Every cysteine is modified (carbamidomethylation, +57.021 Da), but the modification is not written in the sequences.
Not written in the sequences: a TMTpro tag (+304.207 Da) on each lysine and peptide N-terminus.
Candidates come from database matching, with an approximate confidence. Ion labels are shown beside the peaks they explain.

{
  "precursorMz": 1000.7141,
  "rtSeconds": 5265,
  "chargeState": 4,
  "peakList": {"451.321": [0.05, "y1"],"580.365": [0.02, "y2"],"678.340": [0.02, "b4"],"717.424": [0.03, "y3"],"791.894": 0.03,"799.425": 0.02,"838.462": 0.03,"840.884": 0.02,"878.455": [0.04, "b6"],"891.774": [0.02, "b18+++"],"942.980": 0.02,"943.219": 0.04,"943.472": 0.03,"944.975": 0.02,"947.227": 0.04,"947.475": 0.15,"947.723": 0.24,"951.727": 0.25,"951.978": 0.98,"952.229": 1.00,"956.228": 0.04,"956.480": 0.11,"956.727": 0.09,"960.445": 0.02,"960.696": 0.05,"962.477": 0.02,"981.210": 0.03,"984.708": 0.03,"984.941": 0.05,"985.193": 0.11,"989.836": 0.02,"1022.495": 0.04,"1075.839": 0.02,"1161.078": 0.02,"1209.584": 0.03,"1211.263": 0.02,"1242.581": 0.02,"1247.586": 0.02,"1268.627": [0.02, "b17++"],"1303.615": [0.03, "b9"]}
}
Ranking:
#1 NSGDSIFYDVENSQENKHS(ph)S(ph)FEHEK (possible, 40%)
#2 NSGDSIFYDVENS(ph)QENKHSS(ph)FEHEK (unlikely, 25%)
#3 NSGDSIFYDVENS(ph)QENKHS(ph)SFEHEK (unlikely, 20%)
The peaks do not settle the modification site.

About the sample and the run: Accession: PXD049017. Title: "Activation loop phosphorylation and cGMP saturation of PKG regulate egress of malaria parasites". This sample is of Plasmodium falciparum 3D7 origin. Sample conditions: strain: 3D7; material: schizonts; treatment: compound 2 for 2 h then washout for 15 min; extract: phosphopeptides (SMOAC TiO2 and Fe-NTA), high pH reversed-phase fraction; tmt mix: PKG-GFP control, pkg T695A and pkg T695E lines (rapamycin treated), 3 biological x 2 technical replicates; fraction: 4. Enzyme used for proteolysis: trypsin. Spectra were acquired by CID fragmentation; the instrument was Orbitrap Eclipse.